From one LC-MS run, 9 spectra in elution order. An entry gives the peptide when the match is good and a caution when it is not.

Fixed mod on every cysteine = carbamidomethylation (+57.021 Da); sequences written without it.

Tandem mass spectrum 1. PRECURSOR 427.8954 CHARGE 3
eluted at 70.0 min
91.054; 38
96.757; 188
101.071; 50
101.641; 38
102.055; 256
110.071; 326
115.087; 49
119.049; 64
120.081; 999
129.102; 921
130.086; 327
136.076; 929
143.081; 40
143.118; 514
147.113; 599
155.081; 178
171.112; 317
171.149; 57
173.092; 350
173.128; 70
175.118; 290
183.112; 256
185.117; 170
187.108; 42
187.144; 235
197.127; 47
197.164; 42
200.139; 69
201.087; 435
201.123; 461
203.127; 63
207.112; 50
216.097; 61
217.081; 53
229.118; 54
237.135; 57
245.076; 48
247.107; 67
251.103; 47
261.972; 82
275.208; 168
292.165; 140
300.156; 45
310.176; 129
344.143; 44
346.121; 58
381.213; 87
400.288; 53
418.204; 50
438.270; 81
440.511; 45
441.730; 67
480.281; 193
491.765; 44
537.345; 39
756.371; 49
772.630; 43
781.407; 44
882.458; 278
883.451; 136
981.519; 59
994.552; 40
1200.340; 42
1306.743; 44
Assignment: VAEVTDEVYKK picked at isotope +1
Est. probability: 0.99
Elemental formula: C57H93N13O20 | Explained intensity: 44% | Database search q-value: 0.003 | Order not fixed by the main ion series: V1-A2, D6-E7
Peak labels: 102.055 [imm E]; 129.102 [y1-H2O+]; 130.086 [y1-NH3+]; 136.076 [imm Y]; 143.118 [a2+]; 147.113 [y1+]; 171.112 [b2+]; 275.208 [y2+]; 300.156 [b3+]; 344.143 [internal DEV]; 346.121 [internal TDE]; 381.213 [b4-H2O+]; 438.270 [y3+]; 441.730 [y7++]; 537.345 [y4+]; 781.407 [y6+]; 882.458 [y7+]; 981.519 [y8+]

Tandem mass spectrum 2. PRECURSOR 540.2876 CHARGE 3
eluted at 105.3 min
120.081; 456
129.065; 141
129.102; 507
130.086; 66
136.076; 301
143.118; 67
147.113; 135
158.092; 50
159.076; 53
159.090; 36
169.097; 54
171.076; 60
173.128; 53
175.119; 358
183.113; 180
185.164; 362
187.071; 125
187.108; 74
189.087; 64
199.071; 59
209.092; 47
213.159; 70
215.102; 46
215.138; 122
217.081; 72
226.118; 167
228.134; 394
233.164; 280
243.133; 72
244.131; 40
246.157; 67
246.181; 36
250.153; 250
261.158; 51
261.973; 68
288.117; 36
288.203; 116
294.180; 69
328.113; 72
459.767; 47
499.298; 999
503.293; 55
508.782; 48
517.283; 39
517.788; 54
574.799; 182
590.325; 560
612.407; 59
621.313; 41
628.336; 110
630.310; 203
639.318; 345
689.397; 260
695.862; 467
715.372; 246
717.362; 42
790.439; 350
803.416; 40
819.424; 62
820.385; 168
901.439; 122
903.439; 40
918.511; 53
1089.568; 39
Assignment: GAVIEDDKTVSSQLR picked at isotope +1
Est. probability: 0.99
Elemental formula: C67H116N20O26 | Explained intensity: 37% | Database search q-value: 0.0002 | Order not fixed by the main ion series: G1-A2, S12-Q13
Peak labels: 129.065 [b2+]; 158.092 [y1-NH3+]; 175.119 [y1+]; 228.134 [b3+]; 288.203 [y2+]; 459.767 [y8++]; 503.293 [y4+]; 517.283 [y9++]; 517.788 [y9++ isotope]; 574.799 [y10++]; 590.325 [y5+]; 630.310 [y11-H2O++]; 639.318 [y11++]; 689.397 [y6+]; 695.862 [y12++]; 790.439 [y7+]

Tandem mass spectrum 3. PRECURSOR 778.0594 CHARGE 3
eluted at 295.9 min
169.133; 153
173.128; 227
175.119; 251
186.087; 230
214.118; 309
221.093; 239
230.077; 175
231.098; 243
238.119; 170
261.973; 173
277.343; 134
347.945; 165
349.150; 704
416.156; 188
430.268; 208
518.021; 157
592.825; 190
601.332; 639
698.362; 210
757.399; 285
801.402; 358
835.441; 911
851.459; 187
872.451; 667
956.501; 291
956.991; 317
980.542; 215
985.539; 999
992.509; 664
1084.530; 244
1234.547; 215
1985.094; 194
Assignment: TVDPYADVAEADVIAAEPESIR picked at isotope +1
Est. probability: 0.60
Alternatives: anything else (0.40)
Peak labels: 173.128 [a2+]; 175.119 [y1+]; 601.332 [y5+]; 801.402 [y7+]; 872.451 [y8+]; 985.539 [y9+]

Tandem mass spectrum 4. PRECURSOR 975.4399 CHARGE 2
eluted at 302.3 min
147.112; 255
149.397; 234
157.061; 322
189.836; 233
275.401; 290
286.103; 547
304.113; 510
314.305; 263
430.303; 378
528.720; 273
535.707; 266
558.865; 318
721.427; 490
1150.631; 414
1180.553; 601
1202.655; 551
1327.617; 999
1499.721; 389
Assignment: SSEFTAFDDNN(deam)GSFGILK
Est. probability: 0.85
Alternatives: SSEFTAFDDN(deam)NGSFGILK (0.05)
Positional isomers that this scan does not fully resolve.
Elemental formula: C86H124N20O32 | Error: -2.0 ppm | Explained intensity: 61% | Order not fixed by the main ion series: S1-E3, T5-A6, D8-N11, G12-F14, G15-L17
Peak labels, taking the likeliest candidate: 147.112 [y1+]; 157.061 [b2-H2O+]; 286.103 [b3-H2O+]; 304.113 [b3+]; 430.303 [y4+]; 721.427 [y7+]; 1180.553 [y11+]; 1327.617 [y12+]; 1499.721 [y14+]

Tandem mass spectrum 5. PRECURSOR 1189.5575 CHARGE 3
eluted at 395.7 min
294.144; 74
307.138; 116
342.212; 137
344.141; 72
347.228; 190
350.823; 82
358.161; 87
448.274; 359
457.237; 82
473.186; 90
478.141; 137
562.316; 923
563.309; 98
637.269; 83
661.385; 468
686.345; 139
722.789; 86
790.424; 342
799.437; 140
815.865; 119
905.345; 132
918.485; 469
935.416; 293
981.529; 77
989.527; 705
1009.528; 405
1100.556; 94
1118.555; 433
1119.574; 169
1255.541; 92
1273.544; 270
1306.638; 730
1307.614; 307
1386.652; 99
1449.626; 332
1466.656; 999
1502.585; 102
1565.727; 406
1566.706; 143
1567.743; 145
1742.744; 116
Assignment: NKVN(deam)GATLEDDDIEDLGSLVCGMEAQEVNTISK picked at isotope +1
Est. probability: 0.85
Alternatives: anything else (0.15)
Elemental formula: C146H241N39O60S2 | Explained intensity: 80% | Order not fixed by the main ion series: N1-V3, G5-T7, E9-D12, E14-D15, L16-L19, G22-M23, I31-K33
Peak labels: 342.212 [b3+]; 344.141 [internal DDI]; 347.228 [y3+]; 358.161 [internal LED]; 448.274 [y4+]; 457.237 [b4+]; 473.186 [internal LEDD]; 478.141 [internal CGME]; 562.316 [y5+]; 637.269 [b12++]; 661.385 [y6+]; 686.345 [b7+]; 790.424 [y7+]; 799.437 [b8+]; 815.865 [b15++]; 918.485 [y8+]; 935.416 [b18-H2O++]; 989.527 [y9+]; 1100.556 [y10-H2O+]; 1118.555 [y10+]; 1255.541 [b12-H2O+]; 1273.544 [b12+]; 1306.638 [y12+]; 1386.652 [b13+]; 1449.626 [y13-NH3+]; 1466.656 [y13+]; 1565.727 [y14+]

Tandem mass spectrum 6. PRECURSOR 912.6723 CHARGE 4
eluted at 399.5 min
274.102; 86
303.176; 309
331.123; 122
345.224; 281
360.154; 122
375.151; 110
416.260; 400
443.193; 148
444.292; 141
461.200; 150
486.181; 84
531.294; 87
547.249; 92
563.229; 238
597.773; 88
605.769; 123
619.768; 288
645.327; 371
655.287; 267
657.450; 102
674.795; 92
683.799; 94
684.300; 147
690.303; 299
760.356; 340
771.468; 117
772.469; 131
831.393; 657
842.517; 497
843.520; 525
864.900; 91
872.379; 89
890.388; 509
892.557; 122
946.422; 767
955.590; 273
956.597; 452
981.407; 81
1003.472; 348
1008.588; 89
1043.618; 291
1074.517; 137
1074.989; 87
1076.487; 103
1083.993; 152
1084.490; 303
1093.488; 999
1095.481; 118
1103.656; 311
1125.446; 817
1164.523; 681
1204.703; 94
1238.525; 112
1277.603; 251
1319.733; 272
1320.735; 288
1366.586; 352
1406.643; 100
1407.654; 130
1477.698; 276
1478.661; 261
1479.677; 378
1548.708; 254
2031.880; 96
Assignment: SENMDKEYAGIAGIPDFTSAAAELAFDADNDIQR picked at isotope +2
Est. probability: 0.99
Elemental formula: C156H237N41O58S | Explained intensity: 59% | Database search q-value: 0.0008 | Order not fixed by the main ion series: S1-N3, M4-G10, P15-A20, Q33-R34
Peak labels: 303.176 [y2+]; 331.123 [b3+]; 360.154 [internal PDF]; 416.260 [y3+]; 461.200 [internal PDFT]; 531.294 [y4+]; 547.249 [y9++]; 563.229 [b10++]; 619.768 [b11++]; 645.327 [y5+]; 655.287 [b12++]; 674.795 [b13-H2O++]; 683.799 [b13++]; 684.300 [b13++ isotope]; 760.356 [y6+]; 831.393 [y7+]; 946.422 [y8+]; 1074.989 [y20-H2O++]; 1076.487 [b21-NH3++]; 1083.993 [y20++]; 1084.490 [y20++ isotope]; 1093.488 [y9+]; 1125.446 [b10+]; 1164.523 [y10+]; 1238.525 [b11+]; 1277.603 [y11+]; 1366.586 [b13+]; 1406.643 [y12+]; 1407.654 [y12+ isotope]; 1477.698 [y13+]; 1479.677 [b14+]; 1548.708 [y14+]

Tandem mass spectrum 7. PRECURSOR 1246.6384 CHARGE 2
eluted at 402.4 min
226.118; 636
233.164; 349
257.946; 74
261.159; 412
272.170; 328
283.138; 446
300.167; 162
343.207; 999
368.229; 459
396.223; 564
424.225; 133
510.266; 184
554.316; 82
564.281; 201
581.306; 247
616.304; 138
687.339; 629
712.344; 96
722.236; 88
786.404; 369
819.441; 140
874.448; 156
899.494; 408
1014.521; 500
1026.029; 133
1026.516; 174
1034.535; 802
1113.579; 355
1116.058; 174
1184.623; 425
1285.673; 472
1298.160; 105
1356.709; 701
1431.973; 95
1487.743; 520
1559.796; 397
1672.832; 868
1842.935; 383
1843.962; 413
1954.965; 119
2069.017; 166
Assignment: FLYPQGINAMATAVDLVATGDAPR picked at isotope +1
Est. probability: 0.99
Elemental formula: C111H175N29O34S | Explained intensity: 80% | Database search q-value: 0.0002 | Order not fixed by the main ion series: F1-L2, P4-Q5, G6-I7, N8-A9, T19-D21, P23-R24
Peak labels: 226.118 [internal PQ]; 233.164 [a2+]; 261.159 [b2+]; 272.170 [y2+]; 283.138 [internal PQG]; 343.207 [y3+]; 396.223 [a3+]; 424.225 [b3+]; 510.266 [internal PQGIN]; 581.306 [internal PQGINA]; 616.304 [y6+]; 687.339 [y7+]; 786.404 [y8+]; 819.441 [b7+]; 899.494 [y9+]; 1014.521 [y10+]; 1026.029 [y21-NH3++]; 1034.535 [y21++]; 1113.579 [y11+]; 1116.058 [y22++]; 1184.623 [y12+]; 1285.673 [y13+]; 1356.709 [y14+]; 1487.743 [y15+]; 1672.832 [y17+]; 1842.935 [y19+]

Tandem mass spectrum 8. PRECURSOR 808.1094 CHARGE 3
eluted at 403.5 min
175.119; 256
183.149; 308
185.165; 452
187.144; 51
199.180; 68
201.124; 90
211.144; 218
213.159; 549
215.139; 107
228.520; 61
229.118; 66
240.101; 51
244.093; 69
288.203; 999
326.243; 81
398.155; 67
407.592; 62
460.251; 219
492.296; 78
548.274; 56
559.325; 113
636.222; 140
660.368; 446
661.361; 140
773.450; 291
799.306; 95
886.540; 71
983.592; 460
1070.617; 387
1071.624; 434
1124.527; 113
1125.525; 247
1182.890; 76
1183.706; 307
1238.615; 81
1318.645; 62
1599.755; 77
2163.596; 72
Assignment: VLIYDGYGQDIISPLLTVGDLR picked at isotope +2
Est. probability: 0.99
Elemental formula: C111H178N26O34 | Explained intensity: 87% | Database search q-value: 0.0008 | Order not fixed by the main ion series: V1-L2, Y4-G6, Y7-D10, G19-D20
Peak labels: 175.119 [y1+]; 183.149 [internal PL-CO]; 185.165 [a2+]; 187.144 [internal LT-CO]; 201.124 [internal IS]; 211.144 [internal PL]; 213.159 [b2+]; 215.139 [internal LT]; 229.118 [internal DI]; 244.093 [internal QD]; 288.203 [y2+]; 326.243 [b3+]; 460.251 [y4+]; 492.296 [y9++]; 559.325 [y5+]; 660.368 [y6+]; 661.361 [b6+]; 773.450 [y7+]; 886.540 [y8+]; 983.592 [y9+]; 1070.617 [y10+]; 1071.624 [y10+ isotope]; 1124.527 [b10+]; 1125.525 [b10+ isotope]; 1183.706 [y11+]

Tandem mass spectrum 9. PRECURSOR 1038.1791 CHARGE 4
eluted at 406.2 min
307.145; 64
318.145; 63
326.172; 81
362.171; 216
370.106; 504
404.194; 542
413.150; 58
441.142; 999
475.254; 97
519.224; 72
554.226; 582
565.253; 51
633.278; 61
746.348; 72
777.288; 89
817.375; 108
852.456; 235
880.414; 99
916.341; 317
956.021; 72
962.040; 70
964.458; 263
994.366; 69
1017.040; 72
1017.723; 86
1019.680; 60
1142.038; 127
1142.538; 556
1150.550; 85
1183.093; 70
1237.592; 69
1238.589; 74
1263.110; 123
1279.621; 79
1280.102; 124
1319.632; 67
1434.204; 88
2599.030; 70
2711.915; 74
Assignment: CSDYQASHTMEHEVDCHELWM(ox)TFSSVFANLDPCK picked at isotope +2
Est. probability: 0.40
Alternatives: CSDYQASHTM(ox)EHEVDCHELWMTFSSVFANLDPCK picked at isotope +2 (0.35); CSDYQ(deam)ASHTM(ox)EHEVDCHELWMTFSSVFANLDPCK picked at isotope +1 (0.10)
Peak labels, taking the likeliest candidate: 307.145 [y2+]; 326.172 [internal LDP]; 404.194 [y3+]; 519.224 [y4+]; 746.348 [y6+]; 777.288 [b19+++]; 817.375 [y7+]; 964.458 [y8+]; 1150.550 [y10+]; 1237.592 [y11+]; 1238.589 [y11+ isotope]

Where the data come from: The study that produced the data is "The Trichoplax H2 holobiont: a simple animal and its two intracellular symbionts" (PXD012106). Species of origin: Trichoplax sp. H2. Sample details: material: whole animals. The peptides come from proteins digested with trypsin. Setup: Q Exactive, HCD.